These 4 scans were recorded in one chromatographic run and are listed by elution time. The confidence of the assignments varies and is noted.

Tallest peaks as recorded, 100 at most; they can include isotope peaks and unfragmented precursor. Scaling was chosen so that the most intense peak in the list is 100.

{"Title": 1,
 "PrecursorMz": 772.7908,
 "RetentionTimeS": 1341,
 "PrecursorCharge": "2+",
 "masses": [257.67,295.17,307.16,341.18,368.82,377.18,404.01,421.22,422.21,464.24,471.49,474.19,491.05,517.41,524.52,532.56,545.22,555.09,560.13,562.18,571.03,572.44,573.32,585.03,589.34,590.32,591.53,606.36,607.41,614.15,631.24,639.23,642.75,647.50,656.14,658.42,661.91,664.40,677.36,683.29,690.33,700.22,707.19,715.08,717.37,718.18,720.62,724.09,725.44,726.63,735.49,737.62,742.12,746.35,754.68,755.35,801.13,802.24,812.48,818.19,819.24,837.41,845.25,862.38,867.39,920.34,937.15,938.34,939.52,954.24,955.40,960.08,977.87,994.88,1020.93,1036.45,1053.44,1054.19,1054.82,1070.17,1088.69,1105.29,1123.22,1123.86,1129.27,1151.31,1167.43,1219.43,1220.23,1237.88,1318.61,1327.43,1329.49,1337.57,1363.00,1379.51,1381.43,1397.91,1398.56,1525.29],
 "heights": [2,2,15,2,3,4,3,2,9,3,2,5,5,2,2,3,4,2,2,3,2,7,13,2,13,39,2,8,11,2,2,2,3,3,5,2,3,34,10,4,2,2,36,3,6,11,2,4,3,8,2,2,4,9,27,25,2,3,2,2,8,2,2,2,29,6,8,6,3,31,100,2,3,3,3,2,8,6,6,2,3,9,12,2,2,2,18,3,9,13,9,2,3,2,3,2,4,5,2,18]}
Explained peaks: 307.16: y2; 377.18: b3; 422.21: y3; 474.19: b4-NH3; 491.05: b4; 562.18: a5; 572.44: b5-H2O; 573.32: b5-NH3; 589.34: y5-H2O; 590.32: b5; 607.41: y5; 677.36: b6; 690.33: y6-H2O; 819.24: b7-H2O; 837.41: b7; 920.34: b8-H2O; 955.40: y8; 1036.45: y9-H2O; 1105.29: b10-H2O; 1123.22: b10; 1381.43: b12-NH3; 1398.56: b12
Best match: N[Deamidated]TC[Carbamidomethyl]NVSC[Carbamidomethyl]TGQN[Deamidated]C[Carbamidomethyl]K
Assignment confidence: fairly high
Modifications: deamidation on N1, carbamidomethylation on C3, carbamidomethylation on C7, deamidation on N11 and carbamidomethylation on C12
Bonds covered: 9 of 12
Stretches of unproven order: N1-C3, G9-Q10

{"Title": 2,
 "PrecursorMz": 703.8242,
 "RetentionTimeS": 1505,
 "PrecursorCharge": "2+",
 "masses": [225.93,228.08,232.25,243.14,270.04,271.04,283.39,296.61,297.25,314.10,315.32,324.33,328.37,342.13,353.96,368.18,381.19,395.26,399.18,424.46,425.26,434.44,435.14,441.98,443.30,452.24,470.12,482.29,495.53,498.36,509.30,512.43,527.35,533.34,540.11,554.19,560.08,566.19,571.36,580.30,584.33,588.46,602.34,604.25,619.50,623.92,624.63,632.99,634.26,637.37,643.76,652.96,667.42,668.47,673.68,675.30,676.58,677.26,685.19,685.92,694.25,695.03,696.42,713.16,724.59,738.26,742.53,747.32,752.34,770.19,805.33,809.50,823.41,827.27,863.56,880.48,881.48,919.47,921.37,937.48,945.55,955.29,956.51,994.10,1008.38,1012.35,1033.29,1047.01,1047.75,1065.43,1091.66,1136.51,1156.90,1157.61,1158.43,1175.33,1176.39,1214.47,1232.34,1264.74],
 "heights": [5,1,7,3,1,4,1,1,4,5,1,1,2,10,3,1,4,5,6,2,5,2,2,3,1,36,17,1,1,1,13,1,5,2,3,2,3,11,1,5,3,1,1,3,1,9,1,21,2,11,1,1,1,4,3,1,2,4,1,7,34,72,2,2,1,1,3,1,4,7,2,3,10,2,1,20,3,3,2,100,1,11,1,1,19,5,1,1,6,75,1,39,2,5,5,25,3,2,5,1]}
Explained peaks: 232.25: y2; 243.14: a4; 271.04: b4; 314.10: a5; 342.13: b5; 381.19: b6-H2O; 395.26: y3; 399.18: b6; 452.24: y4; 470.12: b7; 509.30: b8-H2O; 527.35: b8; 533.34: y12++; 566.19: b9-H2O; 580.30: y5; 584.33: b9; 604.25: y14++; 623.92: y15-H2O++; 632.99: y15++; 637.37: y6; 668.47: y16++; 677.26: y7-NH3; 694.25: y7; 695.03: p-H2O++; 752.34: b11-H2O; 770.19: b11; 823.41: y8; 880.48: y9; 881.48: y9 iso1; 919.47: y10-H2O; 937.48: y10; 955.29: b13; 1008.38: y11; 1012.35: b14; 1065.43: y12; 1136.51: y13; 1157.61: b15-H2O; 1175.33: b15; 1176.39: b15 iso1; 1214.47: b16-H2O; 1232.34: b16
Best match: AAGAAGAGGEGGQGYGR
Assignment confidence: high
Modifications: none
Bonds covered: 16 of 16
Stretches of unproven order: none

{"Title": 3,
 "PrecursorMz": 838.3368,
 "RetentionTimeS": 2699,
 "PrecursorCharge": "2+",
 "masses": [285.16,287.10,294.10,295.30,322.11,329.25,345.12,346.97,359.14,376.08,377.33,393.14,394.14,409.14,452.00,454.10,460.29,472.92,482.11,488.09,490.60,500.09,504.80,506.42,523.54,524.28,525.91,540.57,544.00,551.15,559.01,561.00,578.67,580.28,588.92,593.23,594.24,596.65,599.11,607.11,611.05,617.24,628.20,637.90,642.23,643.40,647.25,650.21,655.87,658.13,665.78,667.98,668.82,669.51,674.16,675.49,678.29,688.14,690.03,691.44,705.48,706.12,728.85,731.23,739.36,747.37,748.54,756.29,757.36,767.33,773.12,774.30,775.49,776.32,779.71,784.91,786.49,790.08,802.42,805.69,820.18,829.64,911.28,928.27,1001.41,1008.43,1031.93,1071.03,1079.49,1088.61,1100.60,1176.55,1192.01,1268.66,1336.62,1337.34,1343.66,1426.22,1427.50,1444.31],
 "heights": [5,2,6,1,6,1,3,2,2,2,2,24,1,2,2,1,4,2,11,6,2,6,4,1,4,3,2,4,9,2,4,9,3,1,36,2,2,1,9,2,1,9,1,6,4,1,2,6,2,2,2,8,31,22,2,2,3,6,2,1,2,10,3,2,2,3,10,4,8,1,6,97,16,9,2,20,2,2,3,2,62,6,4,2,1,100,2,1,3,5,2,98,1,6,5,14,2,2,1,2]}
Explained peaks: no ion series assigned
Best match: none found

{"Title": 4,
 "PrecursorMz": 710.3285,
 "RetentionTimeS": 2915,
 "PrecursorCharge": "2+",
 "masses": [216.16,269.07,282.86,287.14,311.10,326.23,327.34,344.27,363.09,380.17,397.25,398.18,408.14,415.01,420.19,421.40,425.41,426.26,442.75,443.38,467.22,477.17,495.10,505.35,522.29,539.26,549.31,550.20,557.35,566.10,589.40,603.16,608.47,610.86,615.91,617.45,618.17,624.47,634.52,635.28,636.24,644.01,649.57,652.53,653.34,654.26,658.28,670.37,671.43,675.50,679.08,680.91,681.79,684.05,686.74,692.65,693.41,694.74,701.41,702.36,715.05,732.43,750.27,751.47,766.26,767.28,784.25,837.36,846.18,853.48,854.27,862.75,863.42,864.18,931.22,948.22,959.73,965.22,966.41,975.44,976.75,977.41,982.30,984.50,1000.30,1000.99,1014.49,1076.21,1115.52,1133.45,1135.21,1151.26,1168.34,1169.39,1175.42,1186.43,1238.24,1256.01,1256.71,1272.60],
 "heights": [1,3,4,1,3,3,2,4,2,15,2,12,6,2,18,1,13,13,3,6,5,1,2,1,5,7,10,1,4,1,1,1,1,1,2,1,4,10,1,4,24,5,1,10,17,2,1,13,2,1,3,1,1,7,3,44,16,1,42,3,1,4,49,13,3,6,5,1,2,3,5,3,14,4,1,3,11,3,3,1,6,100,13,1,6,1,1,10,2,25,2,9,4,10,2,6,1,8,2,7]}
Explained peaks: 269.07: b3-H2O; 326.23: b4-H2O; 420.19: y3; 539.26: b6-H2O; 549.31: y4; 550.20: y4 iso1; 557.35: b6; 618.17: y5-H2O; 624.47: y11++; 636.24: y5; 670.37: b7; 671.43: b7 iso1; 701.41: p-H2O++; 750.27: y6; 751.47: y6 iso1; 766.26: b8-H2O; 767.28: b8-NH3; 784.25: b8; 853.48: b9-H2O; 854.27: b9-NH3; 863.42: y7; 977.41: y8; 982.30: b10-H2O; 1000.30: b10; 1076.21: y9; 1133.45: y10; 1168.34: b11-H2O; 1169.39: b11-NH3; 1186.43: b11
Best match: N[Deamidated]GNGVNLNSEWSK
Assignment confidence: medium
Other candidates: NGN[Deamidated]GVNLNSEWSK [very low]
The doubt is over which residue is modified.

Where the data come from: organism=Nephila pilipes. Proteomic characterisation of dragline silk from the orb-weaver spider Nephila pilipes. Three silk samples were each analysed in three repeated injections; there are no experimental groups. Recorded for this sample: material: dragline silk. The proteins had been digested by trypsin. The instrument in this experiment was LTQ Orbitrap. Fragment tolerance: 0.5 m/z.